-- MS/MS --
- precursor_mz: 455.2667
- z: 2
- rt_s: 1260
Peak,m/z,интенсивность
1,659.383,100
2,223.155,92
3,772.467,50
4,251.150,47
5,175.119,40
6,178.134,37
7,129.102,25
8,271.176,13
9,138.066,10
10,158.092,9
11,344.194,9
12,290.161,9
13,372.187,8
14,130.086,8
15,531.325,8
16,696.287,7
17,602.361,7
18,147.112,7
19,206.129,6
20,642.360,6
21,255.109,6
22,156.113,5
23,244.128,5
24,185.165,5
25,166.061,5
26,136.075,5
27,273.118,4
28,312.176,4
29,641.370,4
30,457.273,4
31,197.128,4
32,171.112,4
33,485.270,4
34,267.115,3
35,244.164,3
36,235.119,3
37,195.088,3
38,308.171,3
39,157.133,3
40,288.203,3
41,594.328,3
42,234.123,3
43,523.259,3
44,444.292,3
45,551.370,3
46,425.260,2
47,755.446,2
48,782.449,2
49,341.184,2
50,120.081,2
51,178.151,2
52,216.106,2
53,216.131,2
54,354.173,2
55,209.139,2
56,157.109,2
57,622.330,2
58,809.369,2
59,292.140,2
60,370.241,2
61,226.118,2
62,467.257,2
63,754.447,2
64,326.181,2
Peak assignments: 157.109 y(1)-H2O; 158.092 y(1)-NH3; 171.112 internal LG; 175.119 y(1); 223.155 a(2); 226.118 internal SGV-H2O; 244.128 internal SGV; 251.150 b(2); 271.176 y(2)-NH3; 273.118 internal GASG; 288.203 y(2); 290.161 b(3)-H2O; 308.171 b(3); 370.241 y(3)-NH3; 444.292 y(4); 523.259 b(6); 531.325 y(5); 602.361 y(6); 622.330 b(7); 641.370 y(7)-H2O; 642.360 y(7)-NH3; 659.383 y(7); 755.446 y(8)-NH3; 772.467 y(8)
Ranked matches: {"HLGASGVIR": "confident"}
Chemical formula: C39H68N14O11
Monoisotopic mass: 908.5192 Da
Error: -0.4 ppm
Explained intensity: 66%
Stretches of unproven order: none

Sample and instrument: Species in the dataset: Candida albicans and Proteus mirabilis HI4320. Recorded for this sample: strain: HI4320; medium: KBM cell culture medium; treatment: none (unconditioned medium); time: 5 h. Digestion protease: trypsin. The instrument used was Q Exactive HF.